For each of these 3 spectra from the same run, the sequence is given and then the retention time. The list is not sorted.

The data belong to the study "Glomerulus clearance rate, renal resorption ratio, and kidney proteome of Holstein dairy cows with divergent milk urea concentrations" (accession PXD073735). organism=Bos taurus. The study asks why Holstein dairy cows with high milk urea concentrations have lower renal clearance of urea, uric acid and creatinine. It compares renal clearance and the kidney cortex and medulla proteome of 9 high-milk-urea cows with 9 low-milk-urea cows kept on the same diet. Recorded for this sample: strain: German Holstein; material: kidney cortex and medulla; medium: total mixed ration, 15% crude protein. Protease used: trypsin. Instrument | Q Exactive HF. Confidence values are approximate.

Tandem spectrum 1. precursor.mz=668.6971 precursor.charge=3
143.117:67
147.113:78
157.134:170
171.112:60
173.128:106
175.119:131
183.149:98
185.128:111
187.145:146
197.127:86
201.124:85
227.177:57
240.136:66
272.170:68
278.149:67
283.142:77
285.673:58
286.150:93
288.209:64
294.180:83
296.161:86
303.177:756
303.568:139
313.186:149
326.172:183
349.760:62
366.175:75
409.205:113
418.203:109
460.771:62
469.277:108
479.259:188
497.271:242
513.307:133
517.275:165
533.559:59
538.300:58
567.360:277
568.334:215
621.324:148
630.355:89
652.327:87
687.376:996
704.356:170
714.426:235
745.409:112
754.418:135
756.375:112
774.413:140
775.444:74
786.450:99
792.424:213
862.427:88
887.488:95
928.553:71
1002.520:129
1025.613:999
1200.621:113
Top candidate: LTGGPAPPTPLDTVGLVDQR [almost certain, 99%]
Marked peaks:
int(GL-CO) 143.117
int(GL) 171.112
int(TV-CO) 173.128
y1 175.119
a2 187.145
b2-H2O 197.127
int(TV) 201.124
int(PPT-H2O) 278.149
int(GGPA) 283.142
y2-NH3 286.150
int(PPT) 296.161
y2 303.177
int(PLD) 326.172
y3 418.203
a6 469.277
b6-H2O 479.259
b6 497.271
y4 517.275
int(PPTPLD) 621.324
y5 630.355
y6 687.376
y14-H2O 2+ 745.409
y14 2+ 754.418
b9-H2O 774.413
y7 786.450
b9 792.424
y8 887.488
y9 1002.520
b13-H2O 1200.621
Eluted at 70.4 min

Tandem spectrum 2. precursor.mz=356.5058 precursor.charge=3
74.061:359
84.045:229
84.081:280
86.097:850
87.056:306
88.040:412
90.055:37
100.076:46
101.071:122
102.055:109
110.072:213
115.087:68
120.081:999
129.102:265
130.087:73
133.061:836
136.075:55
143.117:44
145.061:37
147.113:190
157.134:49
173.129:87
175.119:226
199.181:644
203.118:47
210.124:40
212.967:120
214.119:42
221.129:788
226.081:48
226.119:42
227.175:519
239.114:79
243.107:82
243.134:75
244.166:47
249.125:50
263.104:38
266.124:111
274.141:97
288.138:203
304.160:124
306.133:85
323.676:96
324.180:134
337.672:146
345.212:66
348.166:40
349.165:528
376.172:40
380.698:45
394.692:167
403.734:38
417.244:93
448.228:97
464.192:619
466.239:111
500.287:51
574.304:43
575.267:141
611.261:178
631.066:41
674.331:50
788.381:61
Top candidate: THHQAVNFN [almost certain, 98%]
Marked peaks:
a1 74.061
imm(Q-NH3) 84.045
imm(N) 87.056
imm(Q) 101.071
imm(H) 110.072
imm(F) 120.081
y1 133.061
b2 239.114
y2-NH3 263.104
b5 2+ 288.138
b6 2+ 337.672
b3 376.172
b7 2+ 394.692
b5 575.267
b6 674.331
b7 788.381
Eluted at 14.7 min

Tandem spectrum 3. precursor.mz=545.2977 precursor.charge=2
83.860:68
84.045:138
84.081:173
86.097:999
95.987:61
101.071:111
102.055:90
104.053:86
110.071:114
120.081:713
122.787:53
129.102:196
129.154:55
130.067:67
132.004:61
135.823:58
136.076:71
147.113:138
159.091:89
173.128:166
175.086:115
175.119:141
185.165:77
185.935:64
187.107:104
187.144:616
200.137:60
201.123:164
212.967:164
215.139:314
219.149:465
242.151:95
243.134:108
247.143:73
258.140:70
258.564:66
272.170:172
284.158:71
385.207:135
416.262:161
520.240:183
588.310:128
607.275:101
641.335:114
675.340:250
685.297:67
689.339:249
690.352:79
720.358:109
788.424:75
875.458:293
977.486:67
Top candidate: TLSLSGN[+0.9840]QLR [highly likely, 95%]
Marked peaks:
imm(Q-NH3) 84.045
imm(L/I) 86.097
imm(Q) 101.071
y1 175.119
a2 187.144
b2 215.139
b3-H2O 284.158
y3 416.262
y5 588.310
y6 675.340
y7 788.424
y8 875.458
Eluted at 44.2 min